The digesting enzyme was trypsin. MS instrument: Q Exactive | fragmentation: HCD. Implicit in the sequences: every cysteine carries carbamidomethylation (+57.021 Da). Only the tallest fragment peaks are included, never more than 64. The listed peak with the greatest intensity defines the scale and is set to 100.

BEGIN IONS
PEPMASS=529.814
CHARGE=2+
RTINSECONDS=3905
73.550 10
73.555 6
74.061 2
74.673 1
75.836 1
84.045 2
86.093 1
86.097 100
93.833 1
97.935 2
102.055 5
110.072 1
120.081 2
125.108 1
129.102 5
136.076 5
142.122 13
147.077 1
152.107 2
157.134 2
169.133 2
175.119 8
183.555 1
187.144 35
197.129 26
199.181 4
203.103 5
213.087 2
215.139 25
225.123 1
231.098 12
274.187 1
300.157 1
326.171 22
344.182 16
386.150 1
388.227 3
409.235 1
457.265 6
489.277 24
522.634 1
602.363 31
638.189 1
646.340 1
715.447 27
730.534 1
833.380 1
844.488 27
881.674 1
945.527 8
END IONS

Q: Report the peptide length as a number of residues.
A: Length: 9 residues.

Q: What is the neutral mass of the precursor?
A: 1057.613 Da, i.e. (m/z − 1.00728) × 2.

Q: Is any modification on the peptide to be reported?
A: None to report.

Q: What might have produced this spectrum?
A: ITEIITNVR, 99%

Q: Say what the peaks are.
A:
74.061  Imm-T
84.045  Imm-E-H2O
86.097  Imm-L/I
102.055  Imm-E
175.119  y1
187.144  a2
197.129  b2-H2O
203.103  internal TE-CO
213.087  internal TE-H2O
215.139  b2
231.098  internal TE
274.187  y2
326.171  b3-H2O
344.182  b3
388.227  y3
457.265  b4
489.277  y4
602.363  y5
715.447  y6
844.488  y7
945.527  y8

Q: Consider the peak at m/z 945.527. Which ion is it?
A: That peak, m/z 945.527, is y8: the last 8 residues (TEIITNVR), charge 1+.